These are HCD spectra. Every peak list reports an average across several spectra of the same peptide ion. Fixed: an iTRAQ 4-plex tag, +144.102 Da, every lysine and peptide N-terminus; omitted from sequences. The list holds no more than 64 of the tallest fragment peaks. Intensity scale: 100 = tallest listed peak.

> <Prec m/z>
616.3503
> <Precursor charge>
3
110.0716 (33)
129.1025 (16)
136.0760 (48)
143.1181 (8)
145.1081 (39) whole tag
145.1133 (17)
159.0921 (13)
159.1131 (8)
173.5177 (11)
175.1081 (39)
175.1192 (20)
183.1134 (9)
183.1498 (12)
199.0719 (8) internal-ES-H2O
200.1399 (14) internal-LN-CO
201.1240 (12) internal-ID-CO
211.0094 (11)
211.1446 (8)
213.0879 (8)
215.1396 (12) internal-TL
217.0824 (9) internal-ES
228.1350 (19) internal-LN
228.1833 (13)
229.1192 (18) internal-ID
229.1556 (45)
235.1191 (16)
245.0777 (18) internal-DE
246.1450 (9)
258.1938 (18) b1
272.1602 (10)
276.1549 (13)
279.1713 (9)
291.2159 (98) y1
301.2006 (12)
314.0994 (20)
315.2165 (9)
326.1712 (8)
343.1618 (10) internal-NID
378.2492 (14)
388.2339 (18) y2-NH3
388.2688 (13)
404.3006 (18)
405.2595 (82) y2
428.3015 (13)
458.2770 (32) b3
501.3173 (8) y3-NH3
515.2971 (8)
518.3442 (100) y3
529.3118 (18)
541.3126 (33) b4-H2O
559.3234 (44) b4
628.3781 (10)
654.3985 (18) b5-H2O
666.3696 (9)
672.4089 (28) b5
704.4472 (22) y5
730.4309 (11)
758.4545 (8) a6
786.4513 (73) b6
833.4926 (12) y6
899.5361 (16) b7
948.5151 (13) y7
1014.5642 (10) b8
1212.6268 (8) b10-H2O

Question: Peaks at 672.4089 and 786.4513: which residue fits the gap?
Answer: The gap amounts to 114.0424; the matching residue is asparagine (N) at residue mass 114.0429.

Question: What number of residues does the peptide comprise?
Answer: Its length is 14 residues.

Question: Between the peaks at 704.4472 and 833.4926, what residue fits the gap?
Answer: A gap of 129.0454 fits glutamate (E), residue mass 129.0426.

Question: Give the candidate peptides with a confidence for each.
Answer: IAETLNIDESVLNK
Match confidence: high